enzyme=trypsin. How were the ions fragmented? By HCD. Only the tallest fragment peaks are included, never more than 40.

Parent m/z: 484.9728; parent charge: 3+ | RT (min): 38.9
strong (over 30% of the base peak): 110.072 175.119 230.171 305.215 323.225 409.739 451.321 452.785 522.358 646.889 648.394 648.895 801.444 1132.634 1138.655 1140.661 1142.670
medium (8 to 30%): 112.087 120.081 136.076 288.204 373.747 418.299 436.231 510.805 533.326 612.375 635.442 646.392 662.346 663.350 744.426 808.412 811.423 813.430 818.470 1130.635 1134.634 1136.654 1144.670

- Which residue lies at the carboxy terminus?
  It is lysine (K).

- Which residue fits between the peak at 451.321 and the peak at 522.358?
  The gap amounts to 71.037; the matching residue is alanine (A) at residue mass 71.037.

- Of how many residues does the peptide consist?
  The peptide has 7 residues.

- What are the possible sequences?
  {"(tmtpro)-IREDIAK(tmtpro)": 0.98}

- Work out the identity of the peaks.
  b(4)(2+) (409.739), y(1) (451.321), y(2) (522.358), b(4)-NH3 (801.444), whole tag (305.215), y(3) (635.442), b(1) (418.299), b(4) (818.470), imm(R-NH3) (112.087)

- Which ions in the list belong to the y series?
  y1, y2 and y3.

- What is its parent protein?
  Pre-mRNA-splicing factor SLU7 (SLU7, O95391, Homo sapiens), residues 267 to 273.

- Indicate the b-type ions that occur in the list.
  b1 and b4.